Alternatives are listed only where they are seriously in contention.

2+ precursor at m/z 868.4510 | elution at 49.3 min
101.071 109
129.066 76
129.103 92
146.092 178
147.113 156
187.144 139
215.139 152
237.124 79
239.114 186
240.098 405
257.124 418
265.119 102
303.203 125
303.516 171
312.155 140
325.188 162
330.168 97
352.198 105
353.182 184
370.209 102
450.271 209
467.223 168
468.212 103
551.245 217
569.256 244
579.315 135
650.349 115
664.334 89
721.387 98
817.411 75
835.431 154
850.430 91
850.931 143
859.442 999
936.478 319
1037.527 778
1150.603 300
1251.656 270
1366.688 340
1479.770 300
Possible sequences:
* QQIDTLTTNAAEFGVK (prob. 99%)
Mods: none
Molecular formula: C75H122N20O27
Bond coverage: 13 of 15
From protein: 3-isopropylmalate dehydratase large subunit (leuC, A0ABT6TGW5)
Annotated peaks: [(101.071, "a(1)"), (129.103, "y(1)-H2O"), (147.113, "y(1)"), (187.144, "internal TL-CO"), (215.139, "internal TL"), (239.114, "b(2)-H2O"), (240.098, "b(2)-NH3"), (257.124, "b(2)"), (303.203, "y(3)"), (312.155, "internal IDT-H2O"), (330.168, "internal IDT"), (352.198, "b(3)-H2O"), (353.182, "b(3)-NH3"), (370.209, "b(3)"), (450.271, "y(4)"), (467.223, "b(4)-H2O"), (468.212, "b(4)-NH3"), (569.256, "b(5)-NH3"), (579.315, "y(5)"), (650.349, "y(6)"), (721.387, "y(7)"), (835.431, "y(8)"), (859.442, "precursor-H2O 2+"), (936.478, "y(9)"), (1037.527, "y(10)"), (1150.603, "y(11)"), (1251.656, "y(12)"), (1366.688, "y(13)"), (1479.770, "y(14)")]

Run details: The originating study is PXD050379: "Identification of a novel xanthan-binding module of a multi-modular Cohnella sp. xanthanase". In terms of species, the sample is from Cohnella sp. Recorded for this sample: strain: 56 VKM B-36720; genome: JAZDQE000000000; material: culture supernatant (secretome); extract: in-gel tryptic digest. Peptides were generated by digestion with trypsin. The spectra come from Q Exactive HF, and fragmentation was by HCD.